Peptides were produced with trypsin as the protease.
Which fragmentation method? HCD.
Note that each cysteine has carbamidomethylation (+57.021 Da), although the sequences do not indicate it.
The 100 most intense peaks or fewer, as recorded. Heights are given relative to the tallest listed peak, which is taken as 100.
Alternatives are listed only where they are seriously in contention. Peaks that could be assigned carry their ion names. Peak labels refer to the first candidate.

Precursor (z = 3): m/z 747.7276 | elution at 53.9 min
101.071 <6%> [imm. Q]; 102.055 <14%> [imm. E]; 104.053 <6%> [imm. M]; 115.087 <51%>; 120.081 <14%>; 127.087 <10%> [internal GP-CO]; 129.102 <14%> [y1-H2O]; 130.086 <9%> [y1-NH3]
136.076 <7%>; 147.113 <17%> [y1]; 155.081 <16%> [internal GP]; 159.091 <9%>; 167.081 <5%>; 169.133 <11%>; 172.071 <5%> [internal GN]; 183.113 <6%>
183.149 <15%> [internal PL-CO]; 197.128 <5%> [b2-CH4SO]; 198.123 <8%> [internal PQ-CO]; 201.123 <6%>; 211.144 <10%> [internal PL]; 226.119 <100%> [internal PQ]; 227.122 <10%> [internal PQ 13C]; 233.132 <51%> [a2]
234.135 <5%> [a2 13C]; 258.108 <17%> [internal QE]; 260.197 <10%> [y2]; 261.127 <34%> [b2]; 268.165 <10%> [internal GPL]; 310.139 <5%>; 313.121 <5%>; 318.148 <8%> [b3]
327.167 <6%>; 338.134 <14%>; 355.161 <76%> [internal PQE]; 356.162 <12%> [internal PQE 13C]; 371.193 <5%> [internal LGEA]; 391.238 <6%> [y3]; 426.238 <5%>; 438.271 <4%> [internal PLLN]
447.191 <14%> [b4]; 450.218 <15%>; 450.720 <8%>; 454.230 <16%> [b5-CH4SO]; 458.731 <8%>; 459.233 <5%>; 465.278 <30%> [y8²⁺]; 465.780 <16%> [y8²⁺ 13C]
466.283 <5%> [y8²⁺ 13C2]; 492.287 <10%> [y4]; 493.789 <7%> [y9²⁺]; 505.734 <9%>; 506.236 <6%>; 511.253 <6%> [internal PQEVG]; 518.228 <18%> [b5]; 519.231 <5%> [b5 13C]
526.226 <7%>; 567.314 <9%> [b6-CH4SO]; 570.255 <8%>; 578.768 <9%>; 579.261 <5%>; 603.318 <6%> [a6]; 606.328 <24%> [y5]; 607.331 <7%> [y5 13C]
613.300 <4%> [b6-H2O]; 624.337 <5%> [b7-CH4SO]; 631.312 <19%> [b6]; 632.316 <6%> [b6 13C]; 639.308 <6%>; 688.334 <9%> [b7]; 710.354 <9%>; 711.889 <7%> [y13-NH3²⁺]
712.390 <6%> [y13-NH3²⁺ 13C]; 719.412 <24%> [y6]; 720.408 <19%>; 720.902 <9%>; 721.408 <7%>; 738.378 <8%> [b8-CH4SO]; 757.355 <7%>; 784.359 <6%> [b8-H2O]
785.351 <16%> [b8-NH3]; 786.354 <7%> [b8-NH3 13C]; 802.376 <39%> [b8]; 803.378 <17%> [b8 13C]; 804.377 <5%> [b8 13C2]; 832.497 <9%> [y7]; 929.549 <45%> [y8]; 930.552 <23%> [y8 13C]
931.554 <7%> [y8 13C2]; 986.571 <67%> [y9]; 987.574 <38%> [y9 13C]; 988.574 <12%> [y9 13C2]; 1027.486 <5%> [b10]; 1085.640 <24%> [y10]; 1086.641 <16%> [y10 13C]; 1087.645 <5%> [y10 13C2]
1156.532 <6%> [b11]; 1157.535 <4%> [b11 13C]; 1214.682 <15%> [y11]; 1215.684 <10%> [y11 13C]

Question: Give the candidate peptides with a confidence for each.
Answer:
#1 M(+15.99)LGEALGNPQEVGPLLNTMIK | very high

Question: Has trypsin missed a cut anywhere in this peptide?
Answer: No site was missed.